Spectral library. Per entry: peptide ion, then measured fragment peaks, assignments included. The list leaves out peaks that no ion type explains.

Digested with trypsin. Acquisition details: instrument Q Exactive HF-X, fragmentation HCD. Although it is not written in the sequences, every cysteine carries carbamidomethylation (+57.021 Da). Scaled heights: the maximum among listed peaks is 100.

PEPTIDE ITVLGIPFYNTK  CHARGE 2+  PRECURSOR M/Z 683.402
[120.0826,9] imm(F)
[129.1040,6] y1-H2O
[136.0778,14] imm(Y)
[147.1151,8] y1
[173.1306,7] int. TV-CO
[185.1676,15] int. VL-CO
[187.1469,18] a2
[197.1313,32] b2-H2O
[201.1263,12] int. TV
[213.1628,14] int. VL
[215.1422,25] b2
[245.1315,5] int. PF
[248.1647,5] y2
[270.1845,11] int. VLG
[284.2012,5] int. LGI
[296.2011,59] b3-H2O
[314.2117,14] b3
[362.2089,12] y3
[371.2349,8] int. TVLG
[408.1965,5] int. PFY
[456.3242,5] a5
[466.3087,17] b5-H2O
[484.3191,9] b5
[522.2412,8] int. PFYN
[525.2742,12] y4
[751.3856,6] y6-H2O
[752.3752,6] y6-NH3
[769.3990,100] y6
[882.4882,9] y7
[939.5066,38] y8
[1052.5914,24] y9
[1151.6611,10] y10
ID confidence: high, 99%

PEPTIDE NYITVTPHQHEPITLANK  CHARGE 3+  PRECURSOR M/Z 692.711
[129.1043,14] y1-H2O
[136.0777,25] imm(Y)
[147.1150,15] y1
[250.1222,100] a2
[261.1594,13] y2
[278.1176,47] b2
[332.1985,9] y3
[391.2032,24] b3
[644.3538,11] y11²⁺
[756.4742,11] y7
[792.9402,9] y14²⁺
[843.4644,39] y15²⁺
[900.0073,27] y16²⁺
ID confidence: high, 99%